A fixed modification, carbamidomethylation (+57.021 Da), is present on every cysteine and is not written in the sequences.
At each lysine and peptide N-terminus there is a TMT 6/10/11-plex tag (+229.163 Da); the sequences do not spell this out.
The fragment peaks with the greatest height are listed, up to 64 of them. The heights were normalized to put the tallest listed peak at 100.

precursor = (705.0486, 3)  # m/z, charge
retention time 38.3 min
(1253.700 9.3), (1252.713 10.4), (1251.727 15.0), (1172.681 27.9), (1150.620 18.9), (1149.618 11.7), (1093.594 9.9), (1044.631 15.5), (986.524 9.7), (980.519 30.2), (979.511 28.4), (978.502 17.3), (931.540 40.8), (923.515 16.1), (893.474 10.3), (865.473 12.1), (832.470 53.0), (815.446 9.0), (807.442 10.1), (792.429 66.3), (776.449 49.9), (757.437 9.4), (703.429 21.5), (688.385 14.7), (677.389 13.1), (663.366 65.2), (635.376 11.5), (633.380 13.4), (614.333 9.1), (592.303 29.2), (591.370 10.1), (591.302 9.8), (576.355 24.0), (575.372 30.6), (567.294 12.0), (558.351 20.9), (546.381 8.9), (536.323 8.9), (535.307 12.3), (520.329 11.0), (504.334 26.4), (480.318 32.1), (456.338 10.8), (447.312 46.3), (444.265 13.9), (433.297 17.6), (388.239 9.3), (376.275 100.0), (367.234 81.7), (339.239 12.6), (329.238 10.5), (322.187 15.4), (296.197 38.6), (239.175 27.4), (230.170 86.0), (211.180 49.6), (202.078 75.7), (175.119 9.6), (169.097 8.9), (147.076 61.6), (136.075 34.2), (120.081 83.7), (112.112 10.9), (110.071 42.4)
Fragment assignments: 376.275 [y1], 447.312 [y2], 576.355 [y3], 792.429 [y5], 388.239 [b2], 535.307 [b3], 663.366 [b4], 776.449 [b5], 923.515 [b6], 120.081 [Imm-F], 230.170 [whole tag]
Proposed peptides:
1. ASFQIFGNNISEEAK: very strong, 99%
Chemical formula: C89[13C]8H151N21[15N]2O29
Mass error: -0.8 ppm
Matched intensity: 33%
Backbone bonds with an ion: 9 of 14
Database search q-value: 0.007
Observed mass: 2112.124 Da

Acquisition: Organism of origin: Chryseobacterium sp. P567. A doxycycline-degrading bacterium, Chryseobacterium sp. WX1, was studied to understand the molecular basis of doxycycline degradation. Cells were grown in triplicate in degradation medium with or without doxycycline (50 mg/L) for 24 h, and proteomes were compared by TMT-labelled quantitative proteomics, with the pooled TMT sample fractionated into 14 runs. Experimental condition: strain: WX1; material: cells; time: 24 h; medium: doxycycline degradation medium. The digest was prepared with trypsin. Precursors were fragmented using HCD; instrument: Orbitrap Exploris 480.